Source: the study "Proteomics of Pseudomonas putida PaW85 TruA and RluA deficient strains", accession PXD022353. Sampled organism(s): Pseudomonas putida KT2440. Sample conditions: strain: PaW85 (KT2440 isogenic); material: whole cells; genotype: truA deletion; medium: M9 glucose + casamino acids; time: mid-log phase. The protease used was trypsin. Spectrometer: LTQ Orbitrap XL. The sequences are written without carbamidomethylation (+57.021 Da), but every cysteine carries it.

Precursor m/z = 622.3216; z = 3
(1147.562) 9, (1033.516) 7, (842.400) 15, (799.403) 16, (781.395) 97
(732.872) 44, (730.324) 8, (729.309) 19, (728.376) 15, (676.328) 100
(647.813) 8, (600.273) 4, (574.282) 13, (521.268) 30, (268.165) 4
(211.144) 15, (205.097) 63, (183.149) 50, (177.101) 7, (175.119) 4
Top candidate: FGVPLGFGGPHAAYFATR [confident, 99%]
Calculated mass: 1863.9420 Da | Precursor error: +0.5 ppm | Share of listed intensity explained: 91% | Bond coverage: 10 of 17 | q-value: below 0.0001 | From protein: Glycine dehydrogenase (decarboxylating) 1 (gcvP1, Q88P65) | Location: 270-287 | Measured neutral mass: 1863.943 Da | Residues whose order the peaks leave open: F1-G2, P10-H11, A13-T17
What each peak is:
(1147.562) 9 = y11, (1033.516) 7 = y9, (842.400) 15 = none, (799.403) 16 = y7, (781.395) 97 = y15++
(732.872) 44 = y14++, (730.324) 8 = none, (729.309) 19 = none, (728.376) 15 = y6, (676.328) 100 = y13++
(647.813) 8 = y12++, (600.273) 4 = none, (574.282) 13 = y11++, (521.268) 30 = y15+++, (268.165) 4 = int(PLG)
(211.144) 15 = int(PL), (205.097) 63 = b2, (183.149) 50 = int(PL-CO), (177.101) 7 = a2, (175.119) 4 = y1